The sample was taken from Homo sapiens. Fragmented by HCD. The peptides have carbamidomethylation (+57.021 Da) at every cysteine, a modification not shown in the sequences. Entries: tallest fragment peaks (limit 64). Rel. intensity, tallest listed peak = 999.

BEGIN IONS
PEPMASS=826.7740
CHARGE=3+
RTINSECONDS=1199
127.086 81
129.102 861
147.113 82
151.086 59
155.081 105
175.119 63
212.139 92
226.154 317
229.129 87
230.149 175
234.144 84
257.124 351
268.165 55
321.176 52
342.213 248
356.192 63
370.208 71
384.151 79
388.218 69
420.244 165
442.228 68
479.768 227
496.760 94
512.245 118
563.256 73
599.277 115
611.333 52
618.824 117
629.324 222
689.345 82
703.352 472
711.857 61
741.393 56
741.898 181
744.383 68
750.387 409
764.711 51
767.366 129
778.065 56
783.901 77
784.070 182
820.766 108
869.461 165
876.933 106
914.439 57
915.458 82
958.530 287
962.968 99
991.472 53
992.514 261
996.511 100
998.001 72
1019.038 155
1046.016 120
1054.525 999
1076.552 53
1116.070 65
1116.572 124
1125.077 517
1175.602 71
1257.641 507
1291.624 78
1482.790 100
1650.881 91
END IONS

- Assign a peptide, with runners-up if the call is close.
  KTPDGNKSPAPKPSDLRPGDVSSK - 99%

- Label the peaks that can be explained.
  129.10 is y1-H2O, 147.11 is y1, 212.14 is b2-H2O, 230.15 is b2, 234.14 is y2, 321.18 is y3, 384.15 is int(PDGN), 420.24 is y4, 442.23 is b4, 479.77 is y9^2, 512.25 is int(PDGNK), 599.28 is int(PDGNKS), 611.33 is b12^2, 629.32 is y12^2, 689.35 is y7, 741.39 is b7, 741.90 is y14^2, 750.39 is y22^3, 784.07 is y23^3, 820.77 is precursor-H2O^3, 869.46 is y17^2, 958.53 is y9, 996.51 is b10, 1019.04 is y20^2, 1076.55 is y21^2, 1116.07 is y22-H2O^2, 1116.57 is y22-NH3^2, 1125.08 is y22^2, 1175.60 is y23^2, 1257.64 is y12, 1482.79 is y14, 1650.88 is y16